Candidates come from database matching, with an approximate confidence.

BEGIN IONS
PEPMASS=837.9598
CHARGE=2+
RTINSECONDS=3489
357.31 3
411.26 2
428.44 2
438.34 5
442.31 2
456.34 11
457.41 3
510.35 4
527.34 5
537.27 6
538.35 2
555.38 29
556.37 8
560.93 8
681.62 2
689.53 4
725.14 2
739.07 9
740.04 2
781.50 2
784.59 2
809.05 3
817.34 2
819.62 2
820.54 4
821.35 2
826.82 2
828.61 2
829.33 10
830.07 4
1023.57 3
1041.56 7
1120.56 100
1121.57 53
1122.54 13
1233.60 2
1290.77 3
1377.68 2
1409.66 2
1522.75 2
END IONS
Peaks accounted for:
y9	1023.57
y10 +P	1120.56
y10^2+	560.93
y12 +GL	1290.77
y13 +S	1377.68
y13^2+	689.53
y14^2+ +V	739.07
b5	442.31
b6 +L	555.38
b14	1409.66
b15 +L	1522.75
b6-H2O	537.27
a4	357.31
a6	527.34
b6 13C	556.37
y10 13C	1121.57
Peptide candidates:
#1 VVVSGLPPSGSWQDLK[Label:13C(6)] - 99%
Modified residues: a heavy SILAC label on K16
Theoretical neutral mass: 1673.9084 Da
Precursor error: -2.0 ppm
Bonds covered: 8 of 15
From protein: Serine/arginine-rich splicing factor 1 (SRSF1, Q07955)
Organism: Homo sapiens
Measured neutral mass: 1673.905 Da
Order not fixed by the main ion series: P8-D14

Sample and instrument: Species sampled: Homo sapiens. Experimental condition: strain: HCT116; material: cells; treatment: anti-FLAG immunoprecipitation (iChIP of p16INK4A locus). Peptides were produced with trypsin as the protease. Instrument used: LTQ Orbitrap Velos. Fragmentation used: CID. MS2 resolution: low (0.5 m/z tolerance).